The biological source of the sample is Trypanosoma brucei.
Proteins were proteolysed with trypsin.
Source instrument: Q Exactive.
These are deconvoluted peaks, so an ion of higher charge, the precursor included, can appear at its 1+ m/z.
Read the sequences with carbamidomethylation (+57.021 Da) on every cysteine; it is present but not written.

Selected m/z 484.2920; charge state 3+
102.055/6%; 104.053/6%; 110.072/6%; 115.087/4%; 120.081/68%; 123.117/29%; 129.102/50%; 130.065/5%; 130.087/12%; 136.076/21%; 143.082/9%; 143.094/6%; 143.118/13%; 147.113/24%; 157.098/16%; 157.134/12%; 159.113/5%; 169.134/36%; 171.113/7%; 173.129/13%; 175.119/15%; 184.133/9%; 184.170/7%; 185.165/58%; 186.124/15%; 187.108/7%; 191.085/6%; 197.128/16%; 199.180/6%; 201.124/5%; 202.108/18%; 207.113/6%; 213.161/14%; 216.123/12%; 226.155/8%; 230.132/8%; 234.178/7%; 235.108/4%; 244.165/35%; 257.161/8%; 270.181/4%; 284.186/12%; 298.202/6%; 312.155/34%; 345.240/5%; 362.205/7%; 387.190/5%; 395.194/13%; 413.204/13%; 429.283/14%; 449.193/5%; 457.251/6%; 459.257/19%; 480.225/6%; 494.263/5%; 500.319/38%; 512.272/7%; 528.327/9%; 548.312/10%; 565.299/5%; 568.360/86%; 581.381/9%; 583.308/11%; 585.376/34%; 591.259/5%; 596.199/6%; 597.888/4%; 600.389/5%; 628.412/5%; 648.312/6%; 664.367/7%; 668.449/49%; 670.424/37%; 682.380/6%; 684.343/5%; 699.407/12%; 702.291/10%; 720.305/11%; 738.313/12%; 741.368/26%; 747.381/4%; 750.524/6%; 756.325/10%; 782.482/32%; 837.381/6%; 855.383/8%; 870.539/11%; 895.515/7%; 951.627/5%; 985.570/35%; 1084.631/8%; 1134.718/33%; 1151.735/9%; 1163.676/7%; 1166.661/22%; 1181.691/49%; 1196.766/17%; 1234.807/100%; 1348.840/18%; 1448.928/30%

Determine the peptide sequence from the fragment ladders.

Since the precursor at m/z 484.2920 has charge 3+, its neutral mass is 1449.854 Da.

With water plus a proton (19.018) as the starting point, the y ladder from the C-terminus reads:
y1 147.113: +128.095 = K
y2 244.165: +97.052 = P
y4 429.283: +185.118 = a mass that would fit G + K
y5 500.319: +71.036 = A
y7 670.424: +170.105 = a mass that would fit A + V, or G + L/I
y9 870.539: +200.115 = a mass that would fit L/I + S, or T + V
y10 985.570: +115.031 = D
y11 1084.631: +99.061 = V
y12 1181.691: +97.060 = P
Remaining mass between the last y ion and MH+: 269.17 = a mass that would fit L/I + R

Start at 1.007 (a proton) and follow the b series from the N-terminus:
b ion 157.098: +156.091 = a mass that would fit R, or G + V
b ion 270.181: +113.083 = L/I
b ion 682.380: +412.199 = an unassigned stretch

Given the precursor mass, the b ion at 682.380 and the y ion at 870.539 break bonds that are 101.05 apart: T
Given the precursor mass, the b ion at 682.380 and the y ion at 670.424 break bonds that are 99.06 apart: V

Sequence with mass gaps: <gap 156.091>LPVDTV<gap 170.105>A<gap 185.118>PK. Any L could be I.

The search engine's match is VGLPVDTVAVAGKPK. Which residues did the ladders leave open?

- VG: calculated 156.090, observed 156.091
- AV: calculated 170.106, observed 170.105
- GK: calculated 185.116, observed 185.118
Whole peptide: calculated 1449.856 Da, measured 1449.854.

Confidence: 99%
Explained peaks: a2 (129.10); y12 (1181.69); y5 (500.32); y7 (670.42); y10 (985.57); y2 (244.17); PVD internal (312.16); y1 (147.11); b2 (157.10); y4 (429.28); PVDT internal (413.20); y1-NH3 (130.09); y9 (870.54); PVDTVA internal (583.31); y2-H2O (226.16); AGK internal (257.16); y11 (1084.63); y12-H2O (1163.68); b7-H2O (664.37); PVDTV internal (512.27); b7 (682.38); DTVA internal (387.19); b3 (270.18)